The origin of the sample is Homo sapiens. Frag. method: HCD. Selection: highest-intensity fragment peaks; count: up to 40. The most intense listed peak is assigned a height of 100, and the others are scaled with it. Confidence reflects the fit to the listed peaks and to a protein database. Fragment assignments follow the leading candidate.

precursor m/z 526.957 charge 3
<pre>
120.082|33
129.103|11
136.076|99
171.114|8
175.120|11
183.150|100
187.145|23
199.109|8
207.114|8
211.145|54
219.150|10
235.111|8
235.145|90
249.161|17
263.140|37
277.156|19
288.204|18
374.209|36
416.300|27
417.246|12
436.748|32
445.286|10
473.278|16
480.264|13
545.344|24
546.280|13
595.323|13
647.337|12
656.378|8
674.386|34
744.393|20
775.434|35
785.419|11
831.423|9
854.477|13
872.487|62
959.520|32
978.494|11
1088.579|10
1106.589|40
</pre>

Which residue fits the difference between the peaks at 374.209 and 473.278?
The separation is 99.069, consistent with valine (V) at residue mass 99.068.

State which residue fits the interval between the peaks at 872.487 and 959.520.
The separation is 87.033, consistent with serine (S) at residue mass 87.032.

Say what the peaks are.
416.30 -> y3 +LRK | 545.34 -> y4 +E | 674.39 -> y5 +E | 775.43 -> y6 +T | 872.49 -> y7 +P | 436.75 -> y7(2+) | 959.52 -> y8 +S | 480.26 -> y8(2+) | 1106.59 -> y9 +F | 211.15 -> b2 +PL | 374.21 -> b3 +Y | 473.28 -> b4 +V | 129.10 -> y1-H2O | 656.38 -> y5-H2O | 854.48 -> y7-H2O | 1088.58 -> y9-H2O | 183.15 -> a2 | 445.29 -> a4 | 171.11 -> internal PT-CO | 199.11 -> internal PT | 207.11 -> internal FS-CO | 235.11 -> internal FS | 235.15 -> internal YV-CO | 249.16 -> internal LY-CO | 263.14 -> internal YV | 277.16 -> internal LY | 120.08 -> immonium F | 136.08 -> immonium Y

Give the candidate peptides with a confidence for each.
PLYVFSPTEELRK
Confidence: very high, 99%
Also possible: -

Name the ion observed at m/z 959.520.
m/z: 959.520 | Ion: y8 | Description: the last 8 residues (SPTEELRK), charge 1+

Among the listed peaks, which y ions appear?
y3, y4, y5, y6, y7, y8 and y9.

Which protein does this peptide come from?
Tyrosine-protein kinase BTK (BTK, Q06187), residues 110 to 122.

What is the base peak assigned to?
m/z 183.150 is labelled a2, which refers to the first 2 residues (PL), charge 1+, minus CO.